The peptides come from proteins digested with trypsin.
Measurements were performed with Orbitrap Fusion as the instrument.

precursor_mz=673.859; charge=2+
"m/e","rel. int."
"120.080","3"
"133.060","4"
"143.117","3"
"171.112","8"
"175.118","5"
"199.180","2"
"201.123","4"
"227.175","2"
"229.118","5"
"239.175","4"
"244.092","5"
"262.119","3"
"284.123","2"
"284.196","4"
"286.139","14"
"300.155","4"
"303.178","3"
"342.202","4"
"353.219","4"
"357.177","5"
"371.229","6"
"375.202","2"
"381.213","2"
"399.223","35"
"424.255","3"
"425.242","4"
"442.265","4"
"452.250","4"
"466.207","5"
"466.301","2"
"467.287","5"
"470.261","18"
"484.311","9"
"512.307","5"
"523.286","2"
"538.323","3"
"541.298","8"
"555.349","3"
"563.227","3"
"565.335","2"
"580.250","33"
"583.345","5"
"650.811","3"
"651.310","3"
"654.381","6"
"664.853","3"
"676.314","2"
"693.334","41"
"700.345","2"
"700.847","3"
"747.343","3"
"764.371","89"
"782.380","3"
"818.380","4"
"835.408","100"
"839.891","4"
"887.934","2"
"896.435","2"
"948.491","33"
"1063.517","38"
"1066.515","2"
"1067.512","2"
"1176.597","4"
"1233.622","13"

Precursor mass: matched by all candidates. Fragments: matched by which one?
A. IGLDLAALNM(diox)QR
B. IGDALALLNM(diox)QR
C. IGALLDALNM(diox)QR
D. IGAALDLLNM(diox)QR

Best fit: A
How many b and y ions does each candidate match? 17 for A, 13 for B, 11 for C and 10 for D.

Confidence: 90%
Assignments: a2 (143.12), b2 (171.11), y1 (175.12), int. LD-28 (201.12), int. LD (229.12), b3 (284.20), int. GLD (286.14), int. DLA (300.16), y2 (303.18), int. LDL (342.20), a4 (371.23), b4-18 (381.21), b4 (399.22), y3 (466.21), a5 (484.31), b5 (512.31), a6 (555.35), y4-17 (563.23), b6-18 (565.34), y4 (580.25), b6 (583.35), b7 (654.38), parent-18^2 (664.85), y5-17 (676.31), y5 (693.33), y6-17 (747.34), y6 (764.37), y7-17 (818.38), y7 (835.41), y8 (948.49), y9 (1063.52), y10 (1176.60), y11 (1233.62)